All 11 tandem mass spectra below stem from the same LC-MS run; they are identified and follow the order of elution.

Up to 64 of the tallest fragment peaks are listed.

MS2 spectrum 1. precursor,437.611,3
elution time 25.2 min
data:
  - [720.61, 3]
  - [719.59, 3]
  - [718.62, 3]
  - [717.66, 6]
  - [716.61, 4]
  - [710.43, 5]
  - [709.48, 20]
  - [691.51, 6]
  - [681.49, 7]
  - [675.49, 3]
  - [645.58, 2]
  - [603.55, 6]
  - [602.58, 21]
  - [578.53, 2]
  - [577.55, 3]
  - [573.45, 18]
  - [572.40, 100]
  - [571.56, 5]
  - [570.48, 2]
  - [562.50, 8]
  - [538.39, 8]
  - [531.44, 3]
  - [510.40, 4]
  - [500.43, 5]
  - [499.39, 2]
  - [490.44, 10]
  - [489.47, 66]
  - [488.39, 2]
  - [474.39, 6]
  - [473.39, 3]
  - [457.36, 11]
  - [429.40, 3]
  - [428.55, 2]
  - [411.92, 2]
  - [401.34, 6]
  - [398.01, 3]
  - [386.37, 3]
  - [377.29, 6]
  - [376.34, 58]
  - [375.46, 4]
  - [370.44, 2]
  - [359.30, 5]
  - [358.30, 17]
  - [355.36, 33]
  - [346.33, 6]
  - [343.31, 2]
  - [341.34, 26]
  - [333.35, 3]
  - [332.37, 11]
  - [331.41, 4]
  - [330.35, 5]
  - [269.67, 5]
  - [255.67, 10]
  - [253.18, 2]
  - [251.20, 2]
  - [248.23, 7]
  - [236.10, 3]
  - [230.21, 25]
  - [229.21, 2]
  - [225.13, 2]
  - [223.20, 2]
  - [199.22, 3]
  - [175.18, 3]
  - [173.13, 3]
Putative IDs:
* (+229.16)-QVDHLIK(+229.16) - 0.99
Theoretical neutral mass: 1309.8124 Da; Protein match: FAST kinase domain-containing protein 4 (TBRG4, Q969Z0); Observed mass: 1309.811 Da; Residues the ladder does not order: none
Ion assignments: 330.35 [a1], 355.36 [b4^2], 358.30 [b1], 376.34 [y1], 377.29 [y1 13C], 429.40 [a2], 457.36 [b2], 489.47 [y2], 490.44 [y2 13C], 572.40 [b3], 573.45 [b3 13C], 602.58 [y3], 603.55 [y3 13C], 709.48 [b4], 710.43 [b4 13C]

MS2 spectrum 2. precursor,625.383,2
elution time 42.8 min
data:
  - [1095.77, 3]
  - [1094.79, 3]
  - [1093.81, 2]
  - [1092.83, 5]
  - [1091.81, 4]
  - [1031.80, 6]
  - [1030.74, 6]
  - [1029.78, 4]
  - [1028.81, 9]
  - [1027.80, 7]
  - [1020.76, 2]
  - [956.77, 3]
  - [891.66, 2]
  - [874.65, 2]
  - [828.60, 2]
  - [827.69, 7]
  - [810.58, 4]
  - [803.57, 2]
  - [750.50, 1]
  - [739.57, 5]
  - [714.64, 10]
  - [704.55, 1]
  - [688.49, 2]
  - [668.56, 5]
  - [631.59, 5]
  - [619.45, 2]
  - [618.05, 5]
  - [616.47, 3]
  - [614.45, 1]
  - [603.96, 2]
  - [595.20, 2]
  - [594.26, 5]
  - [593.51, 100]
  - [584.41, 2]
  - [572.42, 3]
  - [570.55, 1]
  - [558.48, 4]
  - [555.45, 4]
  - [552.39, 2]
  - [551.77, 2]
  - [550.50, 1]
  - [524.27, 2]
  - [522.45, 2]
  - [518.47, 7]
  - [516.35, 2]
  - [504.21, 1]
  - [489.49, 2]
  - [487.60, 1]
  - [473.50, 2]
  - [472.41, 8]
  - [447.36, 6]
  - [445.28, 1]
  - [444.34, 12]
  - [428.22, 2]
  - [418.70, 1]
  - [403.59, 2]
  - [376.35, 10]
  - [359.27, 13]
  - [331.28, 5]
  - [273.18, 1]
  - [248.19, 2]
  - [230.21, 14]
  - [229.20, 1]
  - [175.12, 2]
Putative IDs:
* (+229.16)-EIM(+15.99)LAAK(+229.16) - 0.99
Theoretical neutral mass: 1248.7517 Da; Protein match: Cytochrome c oxidase subunit 5B, mitochondrial (COX5B, P10606); Observed mass: 1248.751 Da; Residues the ladder does not order: none
Ion assignments: 331.28 [a1], 359.27 [b1], 376.35 [y1], 444.34 [a2], 447.36 [y2], 472.41 [b2], 473.50 [b2 13C], 518.47 [y3], 616.47 [prec-H2O^2], 619.45 [b3], 631.59 [y4], 714.64 [b4-H2O], 803.57 [b5]

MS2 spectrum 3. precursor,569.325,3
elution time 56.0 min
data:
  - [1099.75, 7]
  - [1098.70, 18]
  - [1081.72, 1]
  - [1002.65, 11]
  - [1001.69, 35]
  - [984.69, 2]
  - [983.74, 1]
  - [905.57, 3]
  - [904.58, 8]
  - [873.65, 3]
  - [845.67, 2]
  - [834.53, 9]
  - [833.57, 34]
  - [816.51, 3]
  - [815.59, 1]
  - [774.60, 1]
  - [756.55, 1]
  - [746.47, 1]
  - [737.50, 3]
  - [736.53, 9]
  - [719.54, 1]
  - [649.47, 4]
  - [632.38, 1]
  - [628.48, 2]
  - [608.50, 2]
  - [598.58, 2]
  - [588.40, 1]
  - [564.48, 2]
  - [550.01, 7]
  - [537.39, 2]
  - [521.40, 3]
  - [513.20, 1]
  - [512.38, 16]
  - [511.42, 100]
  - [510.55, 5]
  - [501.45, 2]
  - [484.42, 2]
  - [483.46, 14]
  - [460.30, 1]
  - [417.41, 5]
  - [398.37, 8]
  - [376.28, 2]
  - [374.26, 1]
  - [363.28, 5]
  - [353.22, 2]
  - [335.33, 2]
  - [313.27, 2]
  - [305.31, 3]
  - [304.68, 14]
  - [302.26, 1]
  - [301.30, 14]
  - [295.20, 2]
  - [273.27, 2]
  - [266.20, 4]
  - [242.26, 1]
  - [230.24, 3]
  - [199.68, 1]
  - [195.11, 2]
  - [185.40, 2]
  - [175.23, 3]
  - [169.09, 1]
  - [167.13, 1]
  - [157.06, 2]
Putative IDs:
* (+229.16)-APLPPPAPSQFQAR - 0.99
Theoretical neutral mass: 1704.9514 Da; Protein match: Neurosecretory protein VGF (VGF, O15240); Observed mass: 1704.953 Da; Residues the ladder does not order: F11-A13
Ion assignments: 175.23 [y1], 301.30 [b1], 304.68 [b4^2], 398.37 [b2], 417.41 [y7^2], 483.46 [a3], 511.42 [b3], 512.38 [b3 13C], 521.40 [y4], 550.01 [y10^2], 649.47 [y5], 736.53 [y6], 737.50 [y6 13C], 816.51 [y7-NH3], 833.57 [y7], 834.53 [y7 13C], 873.65 [b7], 904.58 [y8], 905.57 [y8 13C], 1001.69 [y9], 1002.65 [y9 13C], 1098.70 [y10], 1099.75 [y10 13C]

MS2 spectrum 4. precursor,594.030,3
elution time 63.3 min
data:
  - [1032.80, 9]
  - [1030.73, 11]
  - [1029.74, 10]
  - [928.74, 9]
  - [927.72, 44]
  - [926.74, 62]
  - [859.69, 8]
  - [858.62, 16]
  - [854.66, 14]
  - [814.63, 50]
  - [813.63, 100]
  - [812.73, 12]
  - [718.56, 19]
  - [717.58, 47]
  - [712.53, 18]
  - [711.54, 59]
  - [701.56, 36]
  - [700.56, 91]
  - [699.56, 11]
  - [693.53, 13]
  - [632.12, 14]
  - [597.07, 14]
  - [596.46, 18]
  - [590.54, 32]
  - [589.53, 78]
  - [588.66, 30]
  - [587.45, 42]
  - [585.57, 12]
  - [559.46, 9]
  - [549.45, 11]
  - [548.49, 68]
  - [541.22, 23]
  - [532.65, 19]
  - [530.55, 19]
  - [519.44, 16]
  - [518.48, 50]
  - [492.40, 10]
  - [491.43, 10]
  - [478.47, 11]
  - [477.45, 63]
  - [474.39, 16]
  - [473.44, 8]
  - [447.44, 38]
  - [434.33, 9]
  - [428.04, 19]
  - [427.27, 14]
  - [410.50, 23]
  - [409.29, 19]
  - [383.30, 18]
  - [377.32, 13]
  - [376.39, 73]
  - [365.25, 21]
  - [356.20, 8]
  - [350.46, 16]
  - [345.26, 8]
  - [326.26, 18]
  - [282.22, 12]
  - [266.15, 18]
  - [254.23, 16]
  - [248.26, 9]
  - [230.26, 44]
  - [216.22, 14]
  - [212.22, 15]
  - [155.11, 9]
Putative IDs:
* (+229.16)-DEILLLHQAAAK(+229.16) - 0.99
Theoretical neutral mass: 1779.0660 Da; Protein match: Sarcolemmal membrane-associated protein (SLMAP, Q14BN4); Observed mass: 1779.068 Da; Residues the ladder does not order: none
Ion assignments: 345.26 [b1], 376.39 [y1], 377.32 [y1 13C], 428.04 [y6^2], 447.44 [y2], 474.39 [b2], 518.48 [y3], 519.44 [y3 13C], 541.22 [y8^2], 559.46 [a3], 587.45 [b3], 589.53 [y4], 590.54 [y4 13C], 596.46 [b8^2], 632.12 [b9^2], 699.56 [y5-H2O], 700.56 [b4], 701.56 [b4 13C], 717.58 [y5], 813.63 [b5], 814.63 [b5 13C], 854.66 [y6], 926.74 [b6], 927.72 [b6 13C]

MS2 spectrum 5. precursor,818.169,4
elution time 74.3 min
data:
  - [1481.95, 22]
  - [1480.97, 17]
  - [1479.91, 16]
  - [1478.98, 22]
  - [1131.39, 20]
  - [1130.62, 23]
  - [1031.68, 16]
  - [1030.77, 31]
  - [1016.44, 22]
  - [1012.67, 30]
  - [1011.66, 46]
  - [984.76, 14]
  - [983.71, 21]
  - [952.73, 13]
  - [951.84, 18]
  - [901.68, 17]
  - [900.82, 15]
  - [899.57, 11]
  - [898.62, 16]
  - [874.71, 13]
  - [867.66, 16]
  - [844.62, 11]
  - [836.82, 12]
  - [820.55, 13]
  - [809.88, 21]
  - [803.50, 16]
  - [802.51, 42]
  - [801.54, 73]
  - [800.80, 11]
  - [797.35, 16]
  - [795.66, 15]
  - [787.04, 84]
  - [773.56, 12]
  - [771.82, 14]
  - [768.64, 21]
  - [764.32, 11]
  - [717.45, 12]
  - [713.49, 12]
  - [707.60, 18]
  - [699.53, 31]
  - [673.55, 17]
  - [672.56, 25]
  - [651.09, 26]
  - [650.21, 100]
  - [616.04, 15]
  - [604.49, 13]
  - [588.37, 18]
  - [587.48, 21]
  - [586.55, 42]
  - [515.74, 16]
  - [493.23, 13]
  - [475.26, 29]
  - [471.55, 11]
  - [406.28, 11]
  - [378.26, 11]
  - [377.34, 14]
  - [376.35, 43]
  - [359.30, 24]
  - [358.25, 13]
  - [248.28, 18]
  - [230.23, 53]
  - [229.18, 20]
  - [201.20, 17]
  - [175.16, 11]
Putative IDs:
* (+229.16)-EPSEEPLPMETEEEDPK(+229.16)EEPIK(+229.16) - 0.99
Theoretical neutral mass: 3268.6517 Da; Protein match: Transcription elongation regulator 1 (TCERG1, O14776); Observed mass: 3268.647 Da; Residues the ladder does not order: P2-E4, P8-M9, T11-E12, P16-K17, P20-I21
Ion assignments: 359.30 [b1], 376.35 [y1], 377.34 [y1 13C], 471.55 [y2-H2O], 586.55 [y3], 587.48 [y3 13C], 650.21 [y7^2], 672.56 [b4], 707.60 [y8^2], 801.54 [b5], 802.51 [b5 13C], 836.82 [y10^2], 844.62 [y5], 898.62 [b6], 899.57 [b6 13C], 951.84 [y12^2], 1011.66 [b7], 1012.67 [b7 13C], 1016.44 [y13^2]

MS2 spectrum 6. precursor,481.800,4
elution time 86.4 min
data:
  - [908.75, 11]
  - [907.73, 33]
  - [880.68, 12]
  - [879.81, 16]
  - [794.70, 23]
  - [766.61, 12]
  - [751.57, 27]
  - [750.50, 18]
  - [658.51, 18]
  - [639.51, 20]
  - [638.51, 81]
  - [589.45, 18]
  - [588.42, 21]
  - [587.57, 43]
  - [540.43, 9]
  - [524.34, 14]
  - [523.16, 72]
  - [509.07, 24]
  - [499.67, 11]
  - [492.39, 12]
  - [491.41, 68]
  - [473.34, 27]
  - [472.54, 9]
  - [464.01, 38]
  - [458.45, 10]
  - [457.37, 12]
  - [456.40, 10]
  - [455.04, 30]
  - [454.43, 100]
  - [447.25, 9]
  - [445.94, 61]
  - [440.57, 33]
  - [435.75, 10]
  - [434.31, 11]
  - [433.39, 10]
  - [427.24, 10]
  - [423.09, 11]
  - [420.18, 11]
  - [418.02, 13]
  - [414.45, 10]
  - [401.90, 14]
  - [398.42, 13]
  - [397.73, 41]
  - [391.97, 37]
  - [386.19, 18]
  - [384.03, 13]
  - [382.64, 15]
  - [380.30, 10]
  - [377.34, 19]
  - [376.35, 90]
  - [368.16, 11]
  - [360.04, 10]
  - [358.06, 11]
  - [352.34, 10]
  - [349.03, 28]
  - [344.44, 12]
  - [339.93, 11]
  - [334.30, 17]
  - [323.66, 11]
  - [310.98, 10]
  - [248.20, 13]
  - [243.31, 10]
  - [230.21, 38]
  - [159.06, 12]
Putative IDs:
* (+229.16)-RPLVVIHELFDK(+229.16) - 0.99
Theoretical neutral mass: 1923.1711 Da; Protein match: Protein HIRA (HIRA, P54198); Observed mass: 1923.171 Da; Residues the ladder does not order: R1-V5
Ion assignments: 376.35 [y1], 377.34 [y1 13C], 391.97 [b8^3], 397.73 [b5^2], 454.43 [b6^2], 491.41 [y2], 492.39 [y2 13C], 523.16 [b7^2], 587.57 [b8^2], 638.51 [y3], 639.51 [y3 13C], 751.57 [y4], 794.70 [b5], 907.73 [b6], 908.75 [b6 13C]

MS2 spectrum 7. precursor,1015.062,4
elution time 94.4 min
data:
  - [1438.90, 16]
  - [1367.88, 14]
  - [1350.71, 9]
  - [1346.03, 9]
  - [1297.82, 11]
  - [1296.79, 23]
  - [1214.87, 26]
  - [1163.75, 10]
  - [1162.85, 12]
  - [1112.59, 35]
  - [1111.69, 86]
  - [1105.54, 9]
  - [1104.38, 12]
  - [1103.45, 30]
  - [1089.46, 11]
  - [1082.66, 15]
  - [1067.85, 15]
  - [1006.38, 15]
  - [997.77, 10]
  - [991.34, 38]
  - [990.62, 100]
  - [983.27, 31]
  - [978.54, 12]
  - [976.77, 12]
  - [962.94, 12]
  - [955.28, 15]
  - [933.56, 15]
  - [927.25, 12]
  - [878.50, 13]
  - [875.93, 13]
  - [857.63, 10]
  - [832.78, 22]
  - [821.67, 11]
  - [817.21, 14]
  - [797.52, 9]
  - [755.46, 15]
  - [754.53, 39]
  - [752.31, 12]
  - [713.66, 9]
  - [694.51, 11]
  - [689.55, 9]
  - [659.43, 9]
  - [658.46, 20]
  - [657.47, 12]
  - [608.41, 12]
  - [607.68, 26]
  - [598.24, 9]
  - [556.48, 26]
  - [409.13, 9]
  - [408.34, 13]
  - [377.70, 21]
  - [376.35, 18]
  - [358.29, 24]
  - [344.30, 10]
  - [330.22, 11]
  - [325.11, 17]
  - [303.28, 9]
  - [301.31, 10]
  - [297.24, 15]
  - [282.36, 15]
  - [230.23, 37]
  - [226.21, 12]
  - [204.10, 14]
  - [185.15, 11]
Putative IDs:
* (+229.16)-LTVDGAAK(+229.16)PPLAASTGAPGAVTTLAAGQPPYPPQEQR - 0.90
Theoretical neutral mass: 4056.2050 Da; Protein match: LIM domain-containing protein 1 (LIMD1, Q9UGP4); Observed mass: 4056.219 Da; Residues the ladder does not order: L1-D4, G5-A7, P9-A13, S14-G16, A17-P18, V21-L24, G27-Q28, P29-Y31, P33-E35, Q36-R37
Ion assignments: 303.28 [y2], 556.48 [y9^2], 657.47 [y5], 658.46 [b4], 659.43 [b4 13C], 754.53 [y6], 755.46 [y6 13C], 832.78 [b13^2], 857.63 [b7], 955.28 [b16^2], 962.94 [y18^2], 991.34 [y19^2], 1067.85 [b19^2 or y30^3], 1103.45 [b20^2], 1111.69 [y9], 1112.59 [y9 13C], 1214.87 [b8], 1296.79 [y11], 1297.82 [y11 13C], 1346.03 [b25^2], 1350.71 [y12-NH3], 1367.88 [y12], 1438.90 [y13]

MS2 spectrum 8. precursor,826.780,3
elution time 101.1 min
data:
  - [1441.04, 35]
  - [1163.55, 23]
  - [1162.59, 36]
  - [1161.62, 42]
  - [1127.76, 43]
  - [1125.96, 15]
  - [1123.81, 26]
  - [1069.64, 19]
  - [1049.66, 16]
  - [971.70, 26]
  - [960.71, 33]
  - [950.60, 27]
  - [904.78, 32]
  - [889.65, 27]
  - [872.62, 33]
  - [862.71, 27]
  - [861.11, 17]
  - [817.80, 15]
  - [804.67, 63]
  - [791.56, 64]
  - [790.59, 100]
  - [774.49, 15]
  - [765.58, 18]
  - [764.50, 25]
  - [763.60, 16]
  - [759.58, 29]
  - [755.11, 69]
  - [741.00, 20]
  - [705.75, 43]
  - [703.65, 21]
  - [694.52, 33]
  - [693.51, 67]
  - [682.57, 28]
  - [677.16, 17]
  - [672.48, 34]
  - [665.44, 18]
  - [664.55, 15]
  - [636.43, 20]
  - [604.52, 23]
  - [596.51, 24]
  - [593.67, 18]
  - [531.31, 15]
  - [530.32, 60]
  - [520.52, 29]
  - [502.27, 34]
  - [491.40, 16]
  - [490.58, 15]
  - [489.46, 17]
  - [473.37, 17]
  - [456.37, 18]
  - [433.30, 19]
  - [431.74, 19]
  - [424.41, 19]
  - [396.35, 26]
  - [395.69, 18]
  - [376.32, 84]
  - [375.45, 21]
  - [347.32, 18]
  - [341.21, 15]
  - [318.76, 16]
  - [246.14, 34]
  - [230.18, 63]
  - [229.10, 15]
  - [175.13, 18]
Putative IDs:
* (+229.16)-GHPDLIM(+15.99)GFNTFLPPGYK(+229.16) - 0.99
Theoretical neutral mass: 2477.3183 Da; Protein match: Paired amphipathic helix protein Sin3a (SIN3A, Q96ST3); Observed mass: 2477.318 Da; Residues the ladder does not order: G1-H2, P3-D4, M7-N10, T11-L13, G16-Y17
Ion assignments: 318.76 [b4^2], 347.32 [y4^2], 375.45 [b5^2], 376.32 [y1], 396.35 [a2], 424.41 [b2], 431.74 [b6^2], 596.51 [y3], 636.43 [b4], 664.55 [b10^2], 693.51 [y4], 694.52 [y4 13C], 790.59 [y5], 791.56 [y5 13C], 862.71 [b6]

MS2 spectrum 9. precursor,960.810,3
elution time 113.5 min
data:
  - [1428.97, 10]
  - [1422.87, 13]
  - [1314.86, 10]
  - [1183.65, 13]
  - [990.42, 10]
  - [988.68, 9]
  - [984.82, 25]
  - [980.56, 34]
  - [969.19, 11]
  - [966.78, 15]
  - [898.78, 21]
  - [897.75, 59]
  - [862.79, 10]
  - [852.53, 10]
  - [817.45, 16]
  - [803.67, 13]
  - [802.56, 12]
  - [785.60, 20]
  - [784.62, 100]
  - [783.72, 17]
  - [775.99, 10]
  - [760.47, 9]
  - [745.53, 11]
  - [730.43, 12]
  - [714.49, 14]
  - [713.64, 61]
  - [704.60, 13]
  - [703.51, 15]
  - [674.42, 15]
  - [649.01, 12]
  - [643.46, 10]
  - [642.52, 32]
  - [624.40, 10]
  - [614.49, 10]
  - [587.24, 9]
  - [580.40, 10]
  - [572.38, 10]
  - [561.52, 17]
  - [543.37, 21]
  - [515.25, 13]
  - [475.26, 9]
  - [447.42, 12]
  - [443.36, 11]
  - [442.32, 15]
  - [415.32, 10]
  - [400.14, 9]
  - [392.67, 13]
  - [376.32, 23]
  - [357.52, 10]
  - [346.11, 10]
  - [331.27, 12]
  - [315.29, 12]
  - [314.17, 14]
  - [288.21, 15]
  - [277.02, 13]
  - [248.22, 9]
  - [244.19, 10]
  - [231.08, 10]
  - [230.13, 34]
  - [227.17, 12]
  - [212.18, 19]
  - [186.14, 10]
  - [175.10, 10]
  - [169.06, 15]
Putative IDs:
* (+229.16)-IVTVAAISQDSNPATPNVSTNM(+15.99)EEF - 0.90
Theoretical neutral mass: 2879.4062 Da; Protein match: Transcription factor Sp4 (SP4, Q02446); Observed mass: 2879.408 Da; Residues the ladder does not order: I1-V2, Q9-S11, P13-T15, P16-F25
Ion assignments: 442.32 [b2], 543.37 [b3], 614.49 [a4 or b10^2], 642.52 [b4], 643.46 [b4 13C], 713.64 [b5], 714.49 [b5 13C], 784.62 [b6], 785.60 [b6 13C], 897.75 [b7], 898.78 [b7 13C], 966.78 [b8-H2O], 984.82 [b8], 1183.65 [y10], 1314.86 [b11], 1428.97 [b12]

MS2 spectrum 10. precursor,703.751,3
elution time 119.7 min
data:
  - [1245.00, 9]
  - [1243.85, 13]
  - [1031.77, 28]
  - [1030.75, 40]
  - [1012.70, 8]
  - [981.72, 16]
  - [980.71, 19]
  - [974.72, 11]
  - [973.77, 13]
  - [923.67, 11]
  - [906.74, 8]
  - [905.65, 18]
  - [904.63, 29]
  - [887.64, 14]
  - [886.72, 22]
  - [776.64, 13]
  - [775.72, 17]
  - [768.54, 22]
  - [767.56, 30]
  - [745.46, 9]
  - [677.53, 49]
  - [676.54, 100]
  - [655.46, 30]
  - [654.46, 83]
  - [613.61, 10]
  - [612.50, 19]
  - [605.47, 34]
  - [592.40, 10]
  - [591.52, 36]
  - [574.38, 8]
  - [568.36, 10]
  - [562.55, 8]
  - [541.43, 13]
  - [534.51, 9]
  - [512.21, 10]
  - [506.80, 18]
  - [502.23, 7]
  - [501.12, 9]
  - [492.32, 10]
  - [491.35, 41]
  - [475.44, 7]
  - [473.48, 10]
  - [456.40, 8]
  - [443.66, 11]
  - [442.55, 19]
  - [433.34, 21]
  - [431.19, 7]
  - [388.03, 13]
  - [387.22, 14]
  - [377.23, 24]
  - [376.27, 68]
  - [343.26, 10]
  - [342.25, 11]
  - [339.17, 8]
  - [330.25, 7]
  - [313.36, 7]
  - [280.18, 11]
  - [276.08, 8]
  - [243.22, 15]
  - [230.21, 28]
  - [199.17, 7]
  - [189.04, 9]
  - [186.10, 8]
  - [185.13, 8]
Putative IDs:
* (+229.16)-LVYAPLSGVGGVLYDK(+229.16) - 0.99
Theoretical neutral mass: 2108.2287 Da; Protein match: Ribosome biogenesis protein BMS1 homolog (BMS1, Q14692); Observed mass: 2108.231 Da; Residues the ladder does not order: L1-V2, P5-L6
Ion assignments: 189.04 [y1^2], 376.27 [y1], 377.23 [y1 13C], 442.55 [b2], 473.48 [y2-H2O], 491.35 [y2], 492.32 [y2 13C], 605.47 [b3], 612.50 [y10^2], 654.46 [y3], 655.46 [y3 13C], 676.54 [b4], 677.53 [b4 13C], 767.56 [y4], 886.72 [b6], 887.64 [b6 13C], 923.67 [y6], 973.77 [b7], 980.71 [y7], 1012.70 [b8-H2O], 1030.75 [b8], 1031.77 [b8 13C], 1243.85 [b11], 1245.00 [b11 13C]

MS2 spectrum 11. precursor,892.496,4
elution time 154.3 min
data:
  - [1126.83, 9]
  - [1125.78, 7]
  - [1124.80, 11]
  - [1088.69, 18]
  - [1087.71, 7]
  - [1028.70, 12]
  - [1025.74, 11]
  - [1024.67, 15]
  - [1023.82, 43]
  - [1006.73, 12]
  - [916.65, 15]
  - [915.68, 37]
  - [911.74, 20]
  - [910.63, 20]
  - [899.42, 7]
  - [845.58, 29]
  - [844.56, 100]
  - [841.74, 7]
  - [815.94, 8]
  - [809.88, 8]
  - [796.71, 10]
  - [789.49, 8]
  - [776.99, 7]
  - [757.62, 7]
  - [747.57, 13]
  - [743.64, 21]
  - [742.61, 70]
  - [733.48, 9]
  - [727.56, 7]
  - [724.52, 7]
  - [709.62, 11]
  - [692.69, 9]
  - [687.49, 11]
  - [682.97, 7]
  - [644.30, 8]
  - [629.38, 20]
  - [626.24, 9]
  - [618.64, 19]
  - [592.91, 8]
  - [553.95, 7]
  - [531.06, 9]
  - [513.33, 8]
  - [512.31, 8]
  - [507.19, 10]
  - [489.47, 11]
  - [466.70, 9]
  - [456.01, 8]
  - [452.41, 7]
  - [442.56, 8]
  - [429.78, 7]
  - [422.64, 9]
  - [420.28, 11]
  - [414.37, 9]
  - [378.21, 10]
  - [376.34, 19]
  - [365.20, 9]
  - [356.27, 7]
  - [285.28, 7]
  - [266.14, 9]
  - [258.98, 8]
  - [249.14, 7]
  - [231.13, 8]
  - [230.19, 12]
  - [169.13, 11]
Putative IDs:
* (+229.16)-VVSNLPAITM(+15.99)EEVAPVSVSDAALLAPEEIK(+229.16) - 0.90
Theoretical neutral mass: 3565.9570 Da; Protein match: U3 small nucleolar ribonucleoprotein protein MPP10 (MPHOSPH10, O00566); Observed mass: 3565.955 Da; Residues the ladder does not order: V1-N4, P6-A7, M10-L23
Ion assignments: 376.34 [y1], 489.47 [y2], 618.64 [y3], 629.38 [b4], 724.52 [b5-H2O], 742.61 [b5], 743.64 [b5 13C], 747.57 [y4], 844.56 [y5], 845.58 [y5 13C], 910.63 [b7], 915.68 [y6], 916.65 [y6 13C], 1006.73 [b8-NH3], 1023.82 [b8], 1024.67 [b8 13C], 1028.70 [y7], 1124.80 [b9], 1125.78 [b9 13C]

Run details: Organism(s): Homo sapiens. The peptides result from digestion with trypsin. Acquired on Orbitrap Fusion with HCD. Low-resolution MS/MS; allow 0.5 m/z on fragment masses.